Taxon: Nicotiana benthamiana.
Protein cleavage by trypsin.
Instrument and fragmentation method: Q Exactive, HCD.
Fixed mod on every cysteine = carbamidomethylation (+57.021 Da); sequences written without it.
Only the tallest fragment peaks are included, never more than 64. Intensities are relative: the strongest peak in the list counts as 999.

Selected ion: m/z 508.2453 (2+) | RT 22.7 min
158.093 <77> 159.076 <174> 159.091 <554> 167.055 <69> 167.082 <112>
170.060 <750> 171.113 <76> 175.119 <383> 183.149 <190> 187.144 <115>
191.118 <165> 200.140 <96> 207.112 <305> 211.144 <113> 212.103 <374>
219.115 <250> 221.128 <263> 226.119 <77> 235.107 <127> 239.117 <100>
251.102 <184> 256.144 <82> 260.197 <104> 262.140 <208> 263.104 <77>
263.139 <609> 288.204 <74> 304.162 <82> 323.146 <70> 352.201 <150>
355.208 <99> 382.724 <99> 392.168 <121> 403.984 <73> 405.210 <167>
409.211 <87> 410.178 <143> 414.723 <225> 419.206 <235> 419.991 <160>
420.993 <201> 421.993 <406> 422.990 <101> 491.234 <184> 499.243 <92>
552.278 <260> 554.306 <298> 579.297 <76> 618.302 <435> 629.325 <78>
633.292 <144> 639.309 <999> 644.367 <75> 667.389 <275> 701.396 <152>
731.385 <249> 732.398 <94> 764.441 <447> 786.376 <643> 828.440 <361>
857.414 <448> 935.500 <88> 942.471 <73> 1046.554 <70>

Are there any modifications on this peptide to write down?
Nope.

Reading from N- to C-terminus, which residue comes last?
Arginine, i.e. R.

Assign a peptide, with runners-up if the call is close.
GTAFSFTER - secure

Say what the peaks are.
158.093 is y1-NH3, 159.076 is b2, 175.119 is y1, 212.103 is b3-H2O, 304.162 is y2, 405.210 is y3, 499.243 is p-H2O++, 552.278 is y4, 639.309 is y5, 786.376 is y6, 857.414 is y7
Likely interfering peptide: WPLAQPM[Oxidation]R/2 at m/z 507.76, with 419.206 is y3, 618.302 is y5, 731.385 is y6, 828.440 is y7